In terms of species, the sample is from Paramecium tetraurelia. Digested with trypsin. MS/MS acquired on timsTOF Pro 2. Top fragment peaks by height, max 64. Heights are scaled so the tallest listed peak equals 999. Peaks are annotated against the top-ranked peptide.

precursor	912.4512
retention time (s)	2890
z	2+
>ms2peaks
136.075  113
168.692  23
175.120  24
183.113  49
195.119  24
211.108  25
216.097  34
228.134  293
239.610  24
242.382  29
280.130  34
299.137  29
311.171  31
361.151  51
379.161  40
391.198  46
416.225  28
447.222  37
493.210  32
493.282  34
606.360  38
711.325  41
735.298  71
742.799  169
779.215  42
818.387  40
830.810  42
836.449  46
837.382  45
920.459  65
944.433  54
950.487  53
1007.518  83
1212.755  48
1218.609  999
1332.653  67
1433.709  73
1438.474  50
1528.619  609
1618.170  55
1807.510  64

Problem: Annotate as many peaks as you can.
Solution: y4 (493.282) | y5 +I (606.360) | y7 +TE (836.449) | y8 +N (950.487) | y9 +G (1007.518) | y11 +PN (1218.609) | y12 +N (1332.653) | y13 +T (1433.709) | b2 +LN (228.134) | b3 +Y (391.198) | b2-NH3 (211.108) | int(TN) (216.097) | int(NYT-H2O) (361.151) | int(NYT) (379.161) | immonium Y (136.075)

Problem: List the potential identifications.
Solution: LNYTNPNGNTEIQFAK
How sure: 99%

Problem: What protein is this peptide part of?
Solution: Replication protein A subunit (GSPATT00011502001, A0CYN4), residues 119 to 134.

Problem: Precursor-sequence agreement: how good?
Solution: The error is +1.6 ppm, given a calculated m/z of 912.4498.

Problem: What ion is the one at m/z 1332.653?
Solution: What appears at m/z 1332.653 is y12, namely the last 12 residues (NPNGNTEIQFAK), charge 1+.